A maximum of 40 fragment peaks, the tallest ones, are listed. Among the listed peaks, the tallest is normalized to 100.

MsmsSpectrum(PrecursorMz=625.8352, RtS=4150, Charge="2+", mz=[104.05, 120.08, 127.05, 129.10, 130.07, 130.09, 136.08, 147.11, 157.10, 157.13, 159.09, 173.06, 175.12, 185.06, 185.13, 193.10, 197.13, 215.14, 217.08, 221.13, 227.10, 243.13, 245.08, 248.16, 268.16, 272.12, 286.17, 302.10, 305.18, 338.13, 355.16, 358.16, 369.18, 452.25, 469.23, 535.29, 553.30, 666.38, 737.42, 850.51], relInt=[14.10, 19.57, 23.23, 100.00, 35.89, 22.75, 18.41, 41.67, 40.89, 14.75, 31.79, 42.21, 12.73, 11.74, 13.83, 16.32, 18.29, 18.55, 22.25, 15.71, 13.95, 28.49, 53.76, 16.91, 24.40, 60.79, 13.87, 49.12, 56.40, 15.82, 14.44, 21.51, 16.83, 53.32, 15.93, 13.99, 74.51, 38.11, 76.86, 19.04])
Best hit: VGDELAITFGTK (99%)
Modified residues: none; Chemical formula: C56H91N13O19; Precursor error: +0.3 ppm; Share of listed intensity explained: 77%; Bond coverage: 10 of 11; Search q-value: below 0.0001; Protein: RQC P-site tRNA stabilizing factor (rqcP, A0A0B6AVH7); Protein's organism: Priestia megaterium; Observed mass: 1249.656 Da
What each peak is:
m/z 120.08: F immonium
m/z 129.10: a2
m/z 130.09: y1-NH3
m/z 147.11: y1
m/z 157.10: b2
m/z 157.13: LA-CO internal
m/z 173.06: GD internal
m/z 185.13: LA internal
m/z 197.13: IT-H2O internal
m/z 215.14: IT internal
m/z 217.08: DE-CO internal
m/z 243.13: EL internal
m/z 245.08: DE internal
m/z 248.16: y2
m/z 272.12: b3
m/z 286.17: AIT internal
m/z 302.10: GDE internal
m/z 305.18: y3
m/z 358.16: DEL internal
m/z 452.25: y4
m/z 535.29: y5-H2O
m/z 553.30: y5
m/z 666.38: y6
m/z 737.42: y7
m/z 850.51: y8

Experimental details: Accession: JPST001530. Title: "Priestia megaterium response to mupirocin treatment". The sample was obtained from Priestia megaterium NBRC 15308 = ATCC 14581. Experimental condition: strain: NBRC 15308 (ATCC 14581). The peptides come from proteins digested with trypsin. What were the spectra measured on? Q Exactive.